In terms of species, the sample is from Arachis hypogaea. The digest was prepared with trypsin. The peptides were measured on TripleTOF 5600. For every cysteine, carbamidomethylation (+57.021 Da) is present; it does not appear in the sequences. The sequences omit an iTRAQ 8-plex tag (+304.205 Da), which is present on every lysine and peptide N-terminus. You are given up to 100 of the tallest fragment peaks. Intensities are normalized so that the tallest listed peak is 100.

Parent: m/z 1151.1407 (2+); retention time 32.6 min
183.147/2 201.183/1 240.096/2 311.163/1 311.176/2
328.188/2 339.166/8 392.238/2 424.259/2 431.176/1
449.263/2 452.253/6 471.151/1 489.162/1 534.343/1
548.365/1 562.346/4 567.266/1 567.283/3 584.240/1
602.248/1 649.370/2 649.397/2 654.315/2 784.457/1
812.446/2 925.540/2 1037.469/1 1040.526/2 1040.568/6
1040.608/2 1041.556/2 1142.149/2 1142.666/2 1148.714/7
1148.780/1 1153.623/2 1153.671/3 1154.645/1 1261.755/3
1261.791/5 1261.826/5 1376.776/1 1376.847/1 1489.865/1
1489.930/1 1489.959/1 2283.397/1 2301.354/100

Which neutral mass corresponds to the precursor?
2300.267 Da, found by subtracting 1.00728 from the m/z and multiplying the difference by 2.

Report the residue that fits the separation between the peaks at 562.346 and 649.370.
Peak-to-peak difference 87.024; matches serine (S), residue mass 87.032.

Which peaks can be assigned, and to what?
1148.714 → y7
1040.568 → b7
1261.791 → y8
562.346 → b3
449.263 → b2
1153.623 → b8
812.446 → b5
392.238 → b1
1142.666 → p-17^2
649.370 → b4
925.540 → b6
1142.149 → p-18^2
1376.847 → y9
548.365 → y2
1489.930 → y10

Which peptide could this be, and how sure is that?
SGISYIDIPVTFRPK
Reliability: secure, 99%

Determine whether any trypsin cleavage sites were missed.
No.

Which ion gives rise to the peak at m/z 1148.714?
At m/z 1148.714: y7, corresponding to the last 7 residues (PVTFRPK), charge 1+.

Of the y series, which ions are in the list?
y2, y7, y8, y9 and y10.

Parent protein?
Water stress and hypersensitive response domain-containing protein (Ahy_A07g031510, A0A445C427), residues 245 to 259 (shared; other genes: 1).